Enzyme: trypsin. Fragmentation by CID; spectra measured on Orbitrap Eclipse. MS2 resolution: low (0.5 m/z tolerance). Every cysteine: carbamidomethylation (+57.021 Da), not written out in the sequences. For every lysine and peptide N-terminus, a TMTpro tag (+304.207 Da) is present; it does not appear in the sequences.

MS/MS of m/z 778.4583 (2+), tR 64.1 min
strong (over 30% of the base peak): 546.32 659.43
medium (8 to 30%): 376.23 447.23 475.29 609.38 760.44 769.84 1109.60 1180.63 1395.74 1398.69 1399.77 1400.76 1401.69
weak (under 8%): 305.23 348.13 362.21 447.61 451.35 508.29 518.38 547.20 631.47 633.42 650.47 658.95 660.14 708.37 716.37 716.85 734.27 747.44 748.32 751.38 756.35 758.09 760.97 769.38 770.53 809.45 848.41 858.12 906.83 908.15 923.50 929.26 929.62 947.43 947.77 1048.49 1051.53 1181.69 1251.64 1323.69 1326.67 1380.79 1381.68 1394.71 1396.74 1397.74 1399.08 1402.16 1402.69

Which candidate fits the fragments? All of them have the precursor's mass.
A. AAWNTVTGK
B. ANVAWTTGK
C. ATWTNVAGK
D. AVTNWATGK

Result: A, AAWNTVTGK.

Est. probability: 99%
Explained peaks: b1+ 376.23 | b2+ 447.23 | y2+ 508.29 | y7-H2O++ 546.32 | y3+ 609.38 | b3+ 633.42 | y4+ 708.37 | b4+ 747.44 | b4+ 13C 748.32 | parent-H2O++ 769.38 | y5+ 809.45 | b5+ 848.41 | y6+ 923.50 | b6-H2O+ 929.62 | b6+ 947.43 | b7+ 1048.49 | y7+ 1109.60 | y8+ 1180.63 | y8+ 13C 1181.69